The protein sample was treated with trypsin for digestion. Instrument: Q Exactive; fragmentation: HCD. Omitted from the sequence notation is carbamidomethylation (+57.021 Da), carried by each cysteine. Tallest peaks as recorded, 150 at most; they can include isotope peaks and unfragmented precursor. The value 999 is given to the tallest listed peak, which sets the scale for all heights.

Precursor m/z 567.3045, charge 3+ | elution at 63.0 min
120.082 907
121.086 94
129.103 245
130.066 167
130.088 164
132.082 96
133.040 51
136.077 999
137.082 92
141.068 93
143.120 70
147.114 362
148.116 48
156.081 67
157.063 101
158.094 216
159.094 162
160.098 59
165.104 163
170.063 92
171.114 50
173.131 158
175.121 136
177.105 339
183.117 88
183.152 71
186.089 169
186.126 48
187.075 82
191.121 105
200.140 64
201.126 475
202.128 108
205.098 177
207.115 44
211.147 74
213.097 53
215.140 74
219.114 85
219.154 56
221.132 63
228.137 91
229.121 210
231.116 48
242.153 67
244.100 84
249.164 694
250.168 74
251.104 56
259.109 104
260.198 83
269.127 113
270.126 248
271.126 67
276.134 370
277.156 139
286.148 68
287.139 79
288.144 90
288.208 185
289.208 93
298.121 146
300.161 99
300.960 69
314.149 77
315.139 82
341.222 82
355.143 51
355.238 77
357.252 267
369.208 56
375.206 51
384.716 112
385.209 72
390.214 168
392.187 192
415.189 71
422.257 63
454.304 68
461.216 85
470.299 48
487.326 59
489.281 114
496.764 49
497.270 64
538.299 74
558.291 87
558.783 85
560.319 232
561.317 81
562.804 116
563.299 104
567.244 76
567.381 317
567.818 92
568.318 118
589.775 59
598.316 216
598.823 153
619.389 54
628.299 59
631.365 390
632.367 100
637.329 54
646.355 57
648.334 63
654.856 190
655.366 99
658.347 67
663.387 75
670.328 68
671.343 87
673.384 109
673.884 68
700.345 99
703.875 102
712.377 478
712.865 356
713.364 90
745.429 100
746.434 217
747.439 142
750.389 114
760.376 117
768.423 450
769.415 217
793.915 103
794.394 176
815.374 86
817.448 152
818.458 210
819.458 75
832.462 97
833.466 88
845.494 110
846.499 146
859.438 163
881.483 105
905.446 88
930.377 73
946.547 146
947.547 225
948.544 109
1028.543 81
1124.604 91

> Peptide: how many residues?
16 residues in total.

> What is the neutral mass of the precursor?
1698.892 Da, i.e. (m/z − 1.00728) × 3.

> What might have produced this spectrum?
LYDLADQLHAAVGASR - 0.99

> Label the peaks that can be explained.
136.077 = immonium Y; 249.164 = a2; 712.377 = y14^2; 768.423 = y8; 631.365 = y7; 560.319 = y6; 158.094 = y1-17; 598.316 = y12^2; 392.187 = b3; 654.856 = y13^2; 390.214 = y4; 598.823 = y12^2 13C; 277.156 = b2; 175.121 = y1; 562.804 = y11^2; 489.281 = y5; 750.389 = y8-18; 384.716 = y8^2; 881.483 = y9; 793.915 = y15^2; 703.875 = y14-17^2; 632.367 = y7 13C; 300.161 = internal DLA; 137.082 = immonium Y 13C; 1124.604 = y11; 228.137 = internal AVG; 558.291 = b5-18; 561.317 = y6 13C; 250.168 = a2 13C; 415.189 = internal DLAD; 242.153 = internal AAV; 646.355 = y13-17^2; 496.764 = y10-17^2

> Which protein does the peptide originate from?
Electron transfer flavoprotein subunit alpha, mitochondrial (ETFA, P13804), residues 234 to 249.

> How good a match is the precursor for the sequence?
That is an error of +13.4 ppm, since the calculated m/z is 567.2969.

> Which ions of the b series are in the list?
b2 and b3.